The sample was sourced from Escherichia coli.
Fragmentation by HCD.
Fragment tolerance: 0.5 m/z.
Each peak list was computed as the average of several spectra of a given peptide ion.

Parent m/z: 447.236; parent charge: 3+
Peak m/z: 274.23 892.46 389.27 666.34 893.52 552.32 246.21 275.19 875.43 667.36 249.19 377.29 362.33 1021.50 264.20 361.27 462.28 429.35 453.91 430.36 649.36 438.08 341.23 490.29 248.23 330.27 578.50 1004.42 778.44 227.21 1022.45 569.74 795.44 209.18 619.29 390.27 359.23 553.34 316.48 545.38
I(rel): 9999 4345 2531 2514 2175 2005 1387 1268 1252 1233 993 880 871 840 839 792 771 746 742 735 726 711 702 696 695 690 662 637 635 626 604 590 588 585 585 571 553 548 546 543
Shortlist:
* AL(+6.02)KEPENYDVR (prob. 0.99)
Modified residues: a heavy SILAC label on L2
Molecular formula: C52[13C]6H92N16O20
Explained intensity: 63%
Backbone bonds with an ion: 7 of 10
Organism: Escherichia coli
Peak labels: 264.20 (b5-18^2), 274.23 (y2), 389.27 (y3), 390.27 (y3+i), 545.38 (b5), 552.32 (y4), 553.34 (y4+i), 649.36 (y5-17), 666.34 (y5), 667.36 (y5+i), 795.44 (y6), 875.43 (y7-17), 892.46 (y7), 893.52 (y7+i), 1021.50 (y8), 1022.45 (y8+i)